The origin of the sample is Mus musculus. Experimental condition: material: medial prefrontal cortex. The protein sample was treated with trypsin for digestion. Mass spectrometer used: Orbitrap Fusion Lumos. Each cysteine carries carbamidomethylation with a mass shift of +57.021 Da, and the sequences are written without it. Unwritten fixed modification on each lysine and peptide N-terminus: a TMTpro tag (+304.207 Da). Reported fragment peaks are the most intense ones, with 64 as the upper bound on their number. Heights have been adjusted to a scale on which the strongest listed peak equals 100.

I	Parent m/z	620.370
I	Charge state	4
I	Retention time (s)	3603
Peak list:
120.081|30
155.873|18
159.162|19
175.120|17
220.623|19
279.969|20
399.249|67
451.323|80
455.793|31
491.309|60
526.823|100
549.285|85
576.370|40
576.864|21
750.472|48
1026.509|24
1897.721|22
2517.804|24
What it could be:
* LIHELAAVYTEAIADIK | probable, 90%
Modifications: only the fixed ones
Theoretical neutral mass: 2477.4391 Da
Matched intensity: 59%
Protein match: Symplekin (Sympk, Q80X82)
Location: 804-820
Order not shown by the fragments: L1-E4, Y9-I13, A14-I16
Ions assigned:
b4^2+	399.249
y1	451.323
b5^2+	455.793
b6^2+	491.309
b7^2+	526.823
b8^2+	576.370
y4	750.472